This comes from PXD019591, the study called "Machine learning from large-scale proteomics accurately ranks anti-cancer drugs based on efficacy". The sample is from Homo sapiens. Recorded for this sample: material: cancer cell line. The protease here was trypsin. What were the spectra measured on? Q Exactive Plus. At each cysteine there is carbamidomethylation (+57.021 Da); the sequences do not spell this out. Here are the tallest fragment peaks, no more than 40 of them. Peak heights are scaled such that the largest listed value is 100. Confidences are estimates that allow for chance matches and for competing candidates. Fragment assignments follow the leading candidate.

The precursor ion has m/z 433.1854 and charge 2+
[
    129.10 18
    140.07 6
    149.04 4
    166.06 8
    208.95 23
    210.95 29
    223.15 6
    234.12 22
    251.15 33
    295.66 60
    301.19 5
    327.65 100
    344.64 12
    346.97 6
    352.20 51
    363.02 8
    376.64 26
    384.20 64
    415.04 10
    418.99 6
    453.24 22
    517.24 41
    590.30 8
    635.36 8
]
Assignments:
- 301.19: y3 +GPK
- 376.64: y6++ +HM[Oxidation]S[Phospho]
- 251.15: b2 +IH
- 129.10: y1-H2O
- 517.24: y5-H3PO4
- 327.65: y6-H3PO4++
- 344.64: y6-CH4SO++
- 223.15: a2
- 384.20: prec-H3PO4++
Interpretation: IHM[Oxidation]S[Phospho]GPK
Confidence in the match: almost certain
Modifications: oxidation on M3 and phosphorylation on S4 | Theoretical neutral mass: 864.3565 Da | Precursor mass error: -0.3 ppm | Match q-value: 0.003 | Protein: Neuroblast differentiation-associated protein AHNAK (AHNAK, Q09666) | Residues whose order the peaks leave open: M3-S4, G5-K7